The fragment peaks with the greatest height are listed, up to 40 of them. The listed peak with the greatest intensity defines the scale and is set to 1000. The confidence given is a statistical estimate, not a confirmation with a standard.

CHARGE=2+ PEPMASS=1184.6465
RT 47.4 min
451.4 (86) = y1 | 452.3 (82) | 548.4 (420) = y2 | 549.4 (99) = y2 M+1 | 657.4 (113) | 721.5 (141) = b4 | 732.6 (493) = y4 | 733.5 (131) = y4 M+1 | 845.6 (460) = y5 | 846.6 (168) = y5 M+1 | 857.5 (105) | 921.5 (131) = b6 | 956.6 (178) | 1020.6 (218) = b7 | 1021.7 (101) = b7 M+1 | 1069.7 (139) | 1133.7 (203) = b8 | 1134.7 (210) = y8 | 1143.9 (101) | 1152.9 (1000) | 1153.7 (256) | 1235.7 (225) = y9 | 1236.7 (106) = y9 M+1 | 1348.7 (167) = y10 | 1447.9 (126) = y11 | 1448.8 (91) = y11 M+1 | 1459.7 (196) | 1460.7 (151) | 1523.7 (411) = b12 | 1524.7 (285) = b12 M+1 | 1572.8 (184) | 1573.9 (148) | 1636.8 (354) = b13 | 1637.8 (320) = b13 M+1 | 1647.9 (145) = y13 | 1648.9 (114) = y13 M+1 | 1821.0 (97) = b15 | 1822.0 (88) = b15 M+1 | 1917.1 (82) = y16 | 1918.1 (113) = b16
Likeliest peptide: (+304.21)-M(+15.99)GPDTVVITSSDLPSPK(+304.21) 0.99
Mods: an iTRAQ 8-plex tag on the N-terminus, oxidation on M1 and an iTRAQ 8-plex tag on K17
Theoretical neutral mass: 2367.2817 Da
Share of listed intensity explained: 68%
Bond coverage: 10 of 16
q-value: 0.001
Precursor neutral mass: 2367.278 Da
Order taken from the database: G2-D4, T5-V6, S10-D12, P14-S15

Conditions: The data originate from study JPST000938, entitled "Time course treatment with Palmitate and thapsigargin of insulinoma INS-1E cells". The sample was sourced from Rattus rattus. Recorded for this sample: material: INS-1E insulinoma cells; strain: INS-1E. The enzyme used for digestion was trypsin. Instrument: LTQ Orbitrap Velos; fragmentation: CID. MS2 resolution: low (0.5 m/z tolerance).